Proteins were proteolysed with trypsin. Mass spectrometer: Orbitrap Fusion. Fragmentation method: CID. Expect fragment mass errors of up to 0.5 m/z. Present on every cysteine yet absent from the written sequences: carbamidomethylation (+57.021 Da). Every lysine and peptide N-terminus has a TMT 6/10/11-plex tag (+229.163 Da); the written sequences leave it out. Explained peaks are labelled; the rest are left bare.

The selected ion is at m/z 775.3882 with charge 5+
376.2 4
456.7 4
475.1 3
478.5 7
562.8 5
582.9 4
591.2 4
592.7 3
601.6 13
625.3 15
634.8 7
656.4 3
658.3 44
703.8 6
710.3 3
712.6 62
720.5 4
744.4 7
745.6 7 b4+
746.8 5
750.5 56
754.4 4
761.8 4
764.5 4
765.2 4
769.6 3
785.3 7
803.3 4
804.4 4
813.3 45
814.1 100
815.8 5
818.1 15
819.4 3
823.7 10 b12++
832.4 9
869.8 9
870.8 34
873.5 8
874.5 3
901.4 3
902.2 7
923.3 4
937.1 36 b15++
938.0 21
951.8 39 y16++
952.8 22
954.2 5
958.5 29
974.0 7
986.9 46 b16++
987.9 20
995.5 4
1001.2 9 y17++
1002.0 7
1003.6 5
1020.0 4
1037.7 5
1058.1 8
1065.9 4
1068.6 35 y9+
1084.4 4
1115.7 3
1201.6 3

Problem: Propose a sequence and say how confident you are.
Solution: {"LWSEEQPAHPLQVGAVYLGEEELLHDPMGQDR": 0.98}

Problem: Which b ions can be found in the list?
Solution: b4, b12, b15 and b16.